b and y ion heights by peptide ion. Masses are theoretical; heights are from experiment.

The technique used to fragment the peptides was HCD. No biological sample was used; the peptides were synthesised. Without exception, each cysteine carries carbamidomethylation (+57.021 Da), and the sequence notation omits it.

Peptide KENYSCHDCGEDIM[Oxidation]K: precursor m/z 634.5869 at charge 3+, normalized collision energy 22
147.113 = 104 y1
258.145 = 25 b2
294.148 = 79 y2
407.232 = 290 y3
460.190 = 218 b7^2
492.194 = 38 y8^2
517.703 = 396 b8^2
522.259 = 68 y4
560.724 = 90 y9^2
597.719 = 194 b9^2
626.229 = 26 b10^2
640.739 = 37 y10^2
684.255 = 123 y11^2
690.751 = 113 b11^2
708.323 = 62 y6
748.264 = 918 b12^2
765.786 = 76 y12^2
782.314 = 42 b6
804.806 = 244 b13^2
822.808 = 403 y13^2
868.354 = 160 y7
878.324 = 416 b14^2
887.329 = 1000 y14^2
919.373 = 39 b7
983.381 = 144 y8

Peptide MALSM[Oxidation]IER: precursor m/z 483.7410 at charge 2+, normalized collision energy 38
175.119 = 1000 y1
203.085 = 809 b2
304.162 = 217 y2
316.169 = 80 b3
417.246 = 324 y3
564.281 = 89 y4
651.313 = 580 y5
764.397 = 312 y6
835.434 = 219 y7

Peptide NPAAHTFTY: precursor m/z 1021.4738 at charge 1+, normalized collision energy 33
212.103 = 637 b2
283.140 = 653 b3
354.177 = 895 b4
491.236 = 964 b5
592.284 = 910 b6
668.304 = 1000 y5
739.341 = 637 y6
739.352 = 637 b7
840.400 = 201 b8
907.431 = 278 y8

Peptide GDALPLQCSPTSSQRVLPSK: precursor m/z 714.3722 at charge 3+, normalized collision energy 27
147.113 = 35 y1
173.056 = 12 b2
234.145 = 15 y2
244.093 = 295 b3
331.198 = 89 y3
357.177 = 73 b4
444.282 = 13 y4
454.230 = 10 b5
600.341 = 25 y11^2
643.857 = 26 y12^2
723.872 = 90 y13^2
787.901 = 78 y14^2
844.443 = 59 y15^2
892.970 = 1000 y16^2
949.512 = 21 y17^2
985.030 = 13 y18^2
1199.674 = 14 y11
1446.737 = 12 y13

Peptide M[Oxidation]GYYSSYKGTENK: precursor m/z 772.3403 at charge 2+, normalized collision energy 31
147.113 = 78 y1
205.064 = 355 b2
261.156 = 244 y2
368.127 = 1000 b3
507.249 = 55 y9^2
548.267 = 328 y5
588.780 = 100 y10^2
670.312 = 152 y11^2
676.362 = 153 y6
698.823 = 99 y12^2
839.426 = 130 y7
926.458 = 220 y8
1013.490 = 593 y9
1176.553 = 584 y10
1339.616 = 76 y11
1396.638 = 57 y12